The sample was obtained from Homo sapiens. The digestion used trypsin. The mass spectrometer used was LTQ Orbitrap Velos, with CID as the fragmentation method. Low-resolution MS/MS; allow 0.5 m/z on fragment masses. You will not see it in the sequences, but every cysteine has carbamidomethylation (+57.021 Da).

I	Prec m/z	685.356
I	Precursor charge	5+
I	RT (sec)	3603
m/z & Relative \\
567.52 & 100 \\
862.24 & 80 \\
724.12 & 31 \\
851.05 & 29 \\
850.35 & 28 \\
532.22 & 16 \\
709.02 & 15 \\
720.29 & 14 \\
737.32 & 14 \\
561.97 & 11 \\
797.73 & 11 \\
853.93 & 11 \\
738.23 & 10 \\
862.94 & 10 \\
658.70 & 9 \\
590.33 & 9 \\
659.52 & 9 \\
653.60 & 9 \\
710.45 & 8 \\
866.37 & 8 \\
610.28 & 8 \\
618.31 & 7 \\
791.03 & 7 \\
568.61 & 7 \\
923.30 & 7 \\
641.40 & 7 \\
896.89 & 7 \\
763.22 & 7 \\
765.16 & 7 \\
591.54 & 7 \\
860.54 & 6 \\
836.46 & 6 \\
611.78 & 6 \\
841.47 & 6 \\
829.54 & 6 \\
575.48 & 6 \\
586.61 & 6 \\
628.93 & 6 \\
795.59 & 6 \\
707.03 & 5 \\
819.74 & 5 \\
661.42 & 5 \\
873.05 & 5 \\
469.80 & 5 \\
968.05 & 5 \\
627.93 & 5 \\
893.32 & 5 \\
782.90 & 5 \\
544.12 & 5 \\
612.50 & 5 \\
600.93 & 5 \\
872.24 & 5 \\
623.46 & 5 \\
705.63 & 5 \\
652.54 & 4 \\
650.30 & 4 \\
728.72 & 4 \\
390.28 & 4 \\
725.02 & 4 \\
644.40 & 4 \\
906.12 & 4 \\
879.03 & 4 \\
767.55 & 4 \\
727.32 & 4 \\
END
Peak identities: no ion series assigned
Sequences that fit: no confident match
Precursor neutral mass: 3421.744 Da